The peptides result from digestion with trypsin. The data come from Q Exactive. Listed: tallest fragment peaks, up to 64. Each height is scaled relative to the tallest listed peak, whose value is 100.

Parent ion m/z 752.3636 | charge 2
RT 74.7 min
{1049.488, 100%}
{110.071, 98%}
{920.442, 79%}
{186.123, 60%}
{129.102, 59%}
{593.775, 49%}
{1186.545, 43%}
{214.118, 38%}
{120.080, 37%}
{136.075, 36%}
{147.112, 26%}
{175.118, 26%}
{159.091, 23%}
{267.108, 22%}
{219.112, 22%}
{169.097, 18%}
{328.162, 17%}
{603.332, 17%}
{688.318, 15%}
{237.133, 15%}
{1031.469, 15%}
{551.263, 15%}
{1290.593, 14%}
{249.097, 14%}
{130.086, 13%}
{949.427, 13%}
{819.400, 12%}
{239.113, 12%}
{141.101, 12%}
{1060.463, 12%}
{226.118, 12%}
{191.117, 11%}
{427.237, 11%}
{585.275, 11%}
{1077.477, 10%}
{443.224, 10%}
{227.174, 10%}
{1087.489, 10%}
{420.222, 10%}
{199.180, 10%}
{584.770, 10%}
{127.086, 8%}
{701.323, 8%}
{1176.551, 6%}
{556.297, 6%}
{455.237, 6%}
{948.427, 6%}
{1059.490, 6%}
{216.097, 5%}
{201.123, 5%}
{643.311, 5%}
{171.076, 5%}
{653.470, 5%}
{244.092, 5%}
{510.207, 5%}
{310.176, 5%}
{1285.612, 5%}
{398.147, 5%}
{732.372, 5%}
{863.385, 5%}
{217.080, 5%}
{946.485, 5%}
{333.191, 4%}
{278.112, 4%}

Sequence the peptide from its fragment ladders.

In neutral form, the 2+ precursor at m/z 752.3636 has a mass of 1502.713 Da.

y ions, from the C-terminus, starting at water plus a proton (19.018):
y1 175.118: +156.100 = R
y 603.332: +428.214 = a stretch of undetermined residues
y 732.372: +129.040 = E
y 819.400: +87.028 = S
y 920.442: +101.042 = T
y 1049.488: +129.046 = E
y 1186.545: +137.057 = H
y 1285.612: +99.067 = V
Mass difference, last y ion to MH+: 218.11 = a gap, perhaps A + F

b ladder, starting at 1.007 for a proton, read from the N-terminus:
b2 219.112: +218.105 = a gap, perhaps A + F
b4 455.237: +236.125 = a gap, perhaps H + V
b 1087.489: +632.252 = a stretch of undetermined residues
The whole peptide (MH+ - H2O) lies 398.22 above the last b ion, matching a stretch of undetermined residues

Given the precursor mass, the b ion at 1087.489 and the y ion at 603.332 break bonds that are 186.09 apart: W
Given the precursor mass, the b ion at 1087.489 and the y ion at 175.118 break bonds that are 242.12 apart: a gap, perhaps E + L/I, or K + N, or N + Q

Partial sequence: <gap 218.105>VHETSEW<gap 242.12>R.

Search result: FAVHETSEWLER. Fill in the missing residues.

218.105 = FA (calculated 218.106)
242.12 = LE (calculated 242.127)
Total: 1502.715 Da calculated, 1502.713 Da from the precursor.

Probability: 99%
Explained peaks: 110.071 [imm(H)], 120.080 [imm(F)], 159.091 [imm(W)], 175.118 [y1], 191.117 [a2], 217.080 [internal SE], 219.112 [b2], 237.133 [internal VH], 239.113 [internal HE-CO], 249.097 [internal HE-H2O], 267.108 [internal HE], 455.237 [b4], 584.770 [y9-H2O^2+], 585.275 [y9-H2O^2+ iso1], 593.775 [y9^2+], 603.332 [y4], 643.311 [y10^2+], 732.372 [y5], 819.400 [y6], 920.442 [y7], 1031.469 [y8-H2O], 1049.488 [y8], 1059.490 [a9], 1087.489 [b9], 1186.545 [y9], 1285.612 [y10]